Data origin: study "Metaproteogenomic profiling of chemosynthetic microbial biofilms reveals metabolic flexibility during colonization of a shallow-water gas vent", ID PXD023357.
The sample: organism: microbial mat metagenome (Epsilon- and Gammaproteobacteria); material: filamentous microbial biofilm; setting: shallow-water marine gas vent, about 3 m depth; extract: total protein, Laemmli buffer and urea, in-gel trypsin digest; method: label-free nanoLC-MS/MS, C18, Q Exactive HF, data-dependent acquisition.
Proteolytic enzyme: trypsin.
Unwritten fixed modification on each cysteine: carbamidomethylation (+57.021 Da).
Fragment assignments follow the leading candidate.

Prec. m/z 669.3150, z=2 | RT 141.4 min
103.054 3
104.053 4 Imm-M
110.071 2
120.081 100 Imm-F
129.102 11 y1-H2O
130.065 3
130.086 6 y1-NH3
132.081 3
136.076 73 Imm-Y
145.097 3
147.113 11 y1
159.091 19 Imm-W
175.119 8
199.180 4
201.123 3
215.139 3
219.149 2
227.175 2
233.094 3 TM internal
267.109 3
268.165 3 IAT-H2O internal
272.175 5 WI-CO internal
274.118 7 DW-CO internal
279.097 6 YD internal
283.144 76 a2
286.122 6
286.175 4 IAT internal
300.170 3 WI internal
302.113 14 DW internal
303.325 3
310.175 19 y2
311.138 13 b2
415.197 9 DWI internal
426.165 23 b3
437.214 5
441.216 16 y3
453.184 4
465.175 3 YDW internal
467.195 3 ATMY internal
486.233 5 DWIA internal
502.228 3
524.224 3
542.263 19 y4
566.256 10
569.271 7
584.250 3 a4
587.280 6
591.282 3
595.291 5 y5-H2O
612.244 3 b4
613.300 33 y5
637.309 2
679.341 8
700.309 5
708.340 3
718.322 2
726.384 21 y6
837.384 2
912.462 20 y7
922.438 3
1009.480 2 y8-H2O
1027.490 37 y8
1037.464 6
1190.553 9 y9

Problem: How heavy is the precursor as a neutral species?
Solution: By the relation M = (m/z − 1.00728) × 2, M is 1336.615 Da.

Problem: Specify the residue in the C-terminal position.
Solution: That is lysine (K).

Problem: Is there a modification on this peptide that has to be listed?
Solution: No, none.

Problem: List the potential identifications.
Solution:
1. FYDWIATMYK, 99%

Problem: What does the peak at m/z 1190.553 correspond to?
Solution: The ion y9 gives the peak at m/z 1190.553; it corresponds to the last 9 residues (YDWIATMYK), charge 1+.